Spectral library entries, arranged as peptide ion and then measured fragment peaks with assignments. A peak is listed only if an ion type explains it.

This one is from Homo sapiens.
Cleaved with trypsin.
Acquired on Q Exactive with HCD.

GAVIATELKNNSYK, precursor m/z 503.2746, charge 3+
101.071	42	a2
102.055	28	E immonium
129.066	25	b2
129.102	100	y1-18
130.086	32	y1-17
136.076	62	Y immonium
147.113	53	y1
228.134	21	b3
284.123	12	int ATE-18
302.136	14	int ATE
310.175	8	y2
397.211	7	y3
494.217	9	y4-17
548.784	19	y9^2+
584.304	33	y10^2+
625.286	13	y5
640.843	15	y11^2+
753.389	14	y6
866.470	16	y7
995.509	9	y8
1096.559	8	y9
1167.603	9	y10
Confidence in the match: confident